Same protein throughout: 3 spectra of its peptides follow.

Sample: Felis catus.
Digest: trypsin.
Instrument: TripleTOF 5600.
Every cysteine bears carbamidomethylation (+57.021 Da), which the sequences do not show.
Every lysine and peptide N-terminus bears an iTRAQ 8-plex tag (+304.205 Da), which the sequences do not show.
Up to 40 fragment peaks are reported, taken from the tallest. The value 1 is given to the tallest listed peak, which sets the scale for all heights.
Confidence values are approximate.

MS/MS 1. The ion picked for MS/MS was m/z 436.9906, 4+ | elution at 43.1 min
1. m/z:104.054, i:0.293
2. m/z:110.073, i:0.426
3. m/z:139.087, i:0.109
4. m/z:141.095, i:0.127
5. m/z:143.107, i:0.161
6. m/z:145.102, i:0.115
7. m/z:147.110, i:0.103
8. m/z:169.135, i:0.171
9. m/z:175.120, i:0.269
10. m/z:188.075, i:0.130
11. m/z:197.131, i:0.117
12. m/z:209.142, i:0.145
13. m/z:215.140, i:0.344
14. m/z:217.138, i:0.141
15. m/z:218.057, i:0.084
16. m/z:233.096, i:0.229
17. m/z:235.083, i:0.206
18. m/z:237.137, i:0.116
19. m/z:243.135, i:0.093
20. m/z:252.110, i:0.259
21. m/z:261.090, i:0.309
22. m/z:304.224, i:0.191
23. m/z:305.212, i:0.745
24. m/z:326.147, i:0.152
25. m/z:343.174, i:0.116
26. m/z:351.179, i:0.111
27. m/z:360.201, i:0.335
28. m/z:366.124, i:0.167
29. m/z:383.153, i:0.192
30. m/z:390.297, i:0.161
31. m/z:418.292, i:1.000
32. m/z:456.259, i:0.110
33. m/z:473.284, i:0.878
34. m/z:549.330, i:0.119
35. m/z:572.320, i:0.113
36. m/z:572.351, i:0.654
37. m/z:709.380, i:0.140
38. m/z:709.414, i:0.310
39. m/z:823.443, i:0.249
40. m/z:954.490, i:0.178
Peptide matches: {"LMEIMNHVLGQR": "almost certain, 99%"}
Fragment assignments: 175.120 [y1 +R], 360.201 [y3 +GQ], 473.284 [y4 +L], 572.351 [y5 +V], 709.414 [y6 +H], 823.443 [y7 +N], 954.490 [y8 +M], 418.292 [b1 +L], 549.330 [b2 +M], 343.174 [y3-NH3], 456.259 [y4-NH3], 390.297 [a1], 215.140 [internal EI-CO], 233.096 [internal ME-CO], 243.135 [internal EI], 252.110 [internal NH], 261.090 [internal ME], 351.179 [internal NHV], 104.054 [imm M], 110.073 [imm H], 305.212 [tag ion]

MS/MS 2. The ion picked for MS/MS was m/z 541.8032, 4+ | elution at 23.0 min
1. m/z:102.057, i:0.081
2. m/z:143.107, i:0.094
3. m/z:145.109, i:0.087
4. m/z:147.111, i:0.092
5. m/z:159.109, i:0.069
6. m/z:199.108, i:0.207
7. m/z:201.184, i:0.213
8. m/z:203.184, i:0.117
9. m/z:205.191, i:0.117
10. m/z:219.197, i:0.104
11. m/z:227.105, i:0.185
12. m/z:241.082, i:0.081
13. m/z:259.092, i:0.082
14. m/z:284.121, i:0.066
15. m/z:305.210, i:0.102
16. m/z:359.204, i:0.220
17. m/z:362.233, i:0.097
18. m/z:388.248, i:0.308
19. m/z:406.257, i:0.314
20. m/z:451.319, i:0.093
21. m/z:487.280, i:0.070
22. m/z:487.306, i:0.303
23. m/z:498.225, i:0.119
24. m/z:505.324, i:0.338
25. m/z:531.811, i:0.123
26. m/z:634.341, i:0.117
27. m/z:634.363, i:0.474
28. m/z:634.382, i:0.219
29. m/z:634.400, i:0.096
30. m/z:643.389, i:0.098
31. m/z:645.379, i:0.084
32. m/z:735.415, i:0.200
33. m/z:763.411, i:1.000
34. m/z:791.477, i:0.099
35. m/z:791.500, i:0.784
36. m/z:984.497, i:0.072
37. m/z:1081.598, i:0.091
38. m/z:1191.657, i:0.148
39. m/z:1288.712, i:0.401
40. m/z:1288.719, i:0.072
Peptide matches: {"TVEELPEGVDPSRK": "almost certain, 99%"}
Fragment assignments: 451.319 [y1 +K], 791.500 [y4 +PSR], 531.811 [y7++ +GVD], 1191.657 [y8 +E], 1288.719 [y9 +P], 406.257 [b1 +T], 505.324 [b2 +V], 634.363 [b3 +E], 763.411 [b4 +E], 487.306 [b2-H2O], 735.415 [a4], 241.082 [internal EE-H2O], 259.092 [internal EE], 284.121 [internal PEG], 305.210 [tag ion]

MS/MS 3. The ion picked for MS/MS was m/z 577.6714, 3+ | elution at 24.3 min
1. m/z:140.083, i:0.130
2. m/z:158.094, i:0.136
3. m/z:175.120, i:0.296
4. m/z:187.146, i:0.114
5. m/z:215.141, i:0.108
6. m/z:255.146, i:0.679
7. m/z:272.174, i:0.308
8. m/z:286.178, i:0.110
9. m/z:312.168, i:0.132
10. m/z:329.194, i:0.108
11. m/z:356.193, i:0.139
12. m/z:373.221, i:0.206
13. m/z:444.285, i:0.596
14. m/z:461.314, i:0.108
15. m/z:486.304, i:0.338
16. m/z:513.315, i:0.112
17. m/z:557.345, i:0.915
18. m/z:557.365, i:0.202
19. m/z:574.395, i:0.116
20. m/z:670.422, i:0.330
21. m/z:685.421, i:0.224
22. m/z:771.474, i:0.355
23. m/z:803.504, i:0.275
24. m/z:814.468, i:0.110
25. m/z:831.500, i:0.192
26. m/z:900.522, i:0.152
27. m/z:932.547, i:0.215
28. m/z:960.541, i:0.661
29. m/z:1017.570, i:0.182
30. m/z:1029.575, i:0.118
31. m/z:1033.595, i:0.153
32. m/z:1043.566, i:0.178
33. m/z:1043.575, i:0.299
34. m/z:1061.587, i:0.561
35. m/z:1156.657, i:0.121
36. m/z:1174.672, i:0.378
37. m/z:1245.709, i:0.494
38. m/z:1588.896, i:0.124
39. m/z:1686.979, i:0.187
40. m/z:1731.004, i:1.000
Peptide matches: {"RLQEETLAITPR": "almost certain, 99%"}
Fragment assignments: 175.120 [y1 +R], 272.174 [y2 +P], 373.221 [y3 +T], 486.304 [y4 +I], 557.345 [y5 +A], 670.422 [y6 +L], 771.474 [y7 +T], 900.522 [y8 +E], 1029.575 [y9 +E], 461.314 [b1 +R], 574.395 [b2 +L], 831.500 [b4 +QE], 960.541 [b5 +E], 1061.587 [b6 +T], 1174.672 [b7 +L], 1245.709 [b8 +A], 158.094 [y1-NH3], 255.146 [y2-NH3], 356.193 [y3-NH3], 557.365 [b2-NH3], 685.421 [b3-NH3], 814.468 [b4-NH3], 1043.575 [b6-H2O], 1156.657 [b7-H2O], 803.504 [a4], 932.547 [a5], 1033.595 [a6], 1731.004 [precursor], 187.146 [internal TL-CO], 215.141 [internal TL], 286.178 [internal TLA]

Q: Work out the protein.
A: Villin-1 (VIL1, A0ABI7YPH3).

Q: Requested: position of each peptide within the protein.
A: LMEIMNHVLGQR (222-233), RLQEETLAITPR (609-620), TVEELPEGVDPSRK (776-789).

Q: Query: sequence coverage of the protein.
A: The peptides include 38 of the 827 residues of the protein (5%).